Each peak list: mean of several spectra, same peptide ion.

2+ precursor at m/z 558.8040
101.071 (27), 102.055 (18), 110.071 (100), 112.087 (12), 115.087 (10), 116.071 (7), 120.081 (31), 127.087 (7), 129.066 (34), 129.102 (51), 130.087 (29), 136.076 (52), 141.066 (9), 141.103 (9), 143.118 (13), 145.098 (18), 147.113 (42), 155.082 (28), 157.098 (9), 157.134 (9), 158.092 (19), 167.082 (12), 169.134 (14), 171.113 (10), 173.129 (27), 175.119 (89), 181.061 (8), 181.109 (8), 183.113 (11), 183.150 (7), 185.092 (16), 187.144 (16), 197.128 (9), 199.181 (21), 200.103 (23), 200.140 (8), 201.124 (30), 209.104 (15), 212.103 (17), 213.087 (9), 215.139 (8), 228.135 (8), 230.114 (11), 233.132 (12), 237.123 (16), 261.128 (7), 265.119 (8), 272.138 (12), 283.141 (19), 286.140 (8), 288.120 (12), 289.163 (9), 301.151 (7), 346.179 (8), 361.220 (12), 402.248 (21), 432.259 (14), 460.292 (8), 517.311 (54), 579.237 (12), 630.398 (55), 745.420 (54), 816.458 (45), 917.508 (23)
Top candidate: AGATADLGVSVR (99%)
Mods: none | Formula: C46H81N15O17 | Theoretical neutral mass: 1115.5935 Da | Bonds covered: 9 of 11 | Species: Escherichia coli
Peak annotations:
m/z 101.071: a2
m/z 112.087: Imm-R-NH3
m/z 129.066: b2
m/z 158.092: y1-NH3
m/z 175.119: y1
m/z 200.103: b3
m/z 212.103: int GAT-H2O
m/z 230.114: int GAT
m/z 283.141: b4-H2O
m/z 286.140: int DLG
m/z 288.120: int TAD
m/z 301.151: b4
m/z 361.220: y3
m/z 460.292: y4
m/z 517.311: y5
m/z 630.398: y6
m/z 745.420: y7
m/z 816.458: y8
m/z 917.508: y9

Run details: The sample material stems from Escherichia coli. The peptide ions were fragmented by HCD.